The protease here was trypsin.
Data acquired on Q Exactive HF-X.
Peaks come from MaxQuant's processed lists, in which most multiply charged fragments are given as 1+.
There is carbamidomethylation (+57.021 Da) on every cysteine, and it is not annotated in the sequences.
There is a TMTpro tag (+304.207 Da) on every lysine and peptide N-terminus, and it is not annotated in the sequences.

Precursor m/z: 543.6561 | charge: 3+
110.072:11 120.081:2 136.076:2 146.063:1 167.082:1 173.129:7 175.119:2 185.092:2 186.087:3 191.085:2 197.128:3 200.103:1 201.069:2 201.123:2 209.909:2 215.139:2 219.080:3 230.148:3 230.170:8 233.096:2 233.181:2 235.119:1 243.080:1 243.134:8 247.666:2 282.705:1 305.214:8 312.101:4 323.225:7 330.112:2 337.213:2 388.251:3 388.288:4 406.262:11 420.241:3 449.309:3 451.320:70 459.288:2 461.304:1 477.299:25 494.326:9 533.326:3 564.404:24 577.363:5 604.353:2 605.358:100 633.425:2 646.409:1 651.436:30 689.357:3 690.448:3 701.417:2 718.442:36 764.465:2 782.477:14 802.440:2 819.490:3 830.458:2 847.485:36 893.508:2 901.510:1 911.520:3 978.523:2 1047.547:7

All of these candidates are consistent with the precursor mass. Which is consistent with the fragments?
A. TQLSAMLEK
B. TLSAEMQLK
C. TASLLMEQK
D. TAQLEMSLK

D - TAQLEMSLK. Ion matches (b and y): 2 for A, 4 for B, 5 for C and 12 for D.

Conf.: secure
Annotation: 451.320 y1 | 564.404 y2 | 282.705 y2(2+) | 651.436 y3 | 782.477 y4 | 911.520 y5 | 406.262 b1 | 477.299 b2 | 605.358 b3 | 718.442 b4 | 847.485 b5 | 978.523 b6 | 633.425 y3-H2O | 764.465 y4-H2O | 893.508 y5-H2O | 459.288 b2-H2O | 701.417 b4-NH3 | 830.458 b5-NH3 | 1047.547 b7-H2O | 449.309 a2 | 577.363 a3 | 690.448 a4 | 819.490 a5 | 173.129 internal SL-CO | 191.085 internal MS-CO | 200.103 internal AQ | 201.069 internal MS-H2O | 201.123 internal SL | 215.139 internal LE-CO | 219.080 internal MS | 243.134 internal LE | 305.214 cleaved tag